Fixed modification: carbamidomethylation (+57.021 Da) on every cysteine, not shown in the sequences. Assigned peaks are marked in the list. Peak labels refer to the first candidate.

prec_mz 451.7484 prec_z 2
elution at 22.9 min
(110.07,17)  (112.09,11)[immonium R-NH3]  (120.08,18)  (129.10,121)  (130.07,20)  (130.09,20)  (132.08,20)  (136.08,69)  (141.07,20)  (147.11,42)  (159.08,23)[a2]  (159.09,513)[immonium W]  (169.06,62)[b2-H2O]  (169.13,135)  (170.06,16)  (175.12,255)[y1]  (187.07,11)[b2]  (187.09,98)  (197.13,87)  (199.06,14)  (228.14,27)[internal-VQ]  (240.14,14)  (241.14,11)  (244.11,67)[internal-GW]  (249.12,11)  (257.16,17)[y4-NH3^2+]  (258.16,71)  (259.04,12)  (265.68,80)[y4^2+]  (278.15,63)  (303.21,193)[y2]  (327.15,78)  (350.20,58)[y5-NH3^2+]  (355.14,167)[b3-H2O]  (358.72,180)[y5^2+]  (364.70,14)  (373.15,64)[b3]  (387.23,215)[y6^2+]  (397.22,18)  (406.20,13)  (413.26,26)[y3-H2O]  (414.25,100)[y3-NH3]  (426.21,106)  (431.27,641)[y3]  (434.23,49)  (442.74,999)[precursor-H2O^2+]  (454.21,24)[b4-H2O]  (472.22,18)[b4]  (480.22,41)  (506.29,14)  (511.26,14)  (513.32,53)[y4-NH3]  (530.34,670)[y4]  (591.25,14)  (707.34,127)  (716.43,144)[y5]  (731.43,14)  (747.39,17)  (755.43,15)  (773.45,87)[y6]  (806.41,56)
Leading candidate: EGWVQKR, probability 99%
PTMs: none
Elemental formula: C40H63N13O11
Calculated mass: 901.4770 Da
Error: +5.8 ppm
Bonds covered: 6 of 6
Protein: RAC-gamma serine/threonine-protein kinase (AKT3, Q9Y243)
Residues: 9-15
Stretches of unproven order: none

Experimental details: The sample is from Homo sapiens. The protease here was trypsin. Acquired with HCD fragmentation.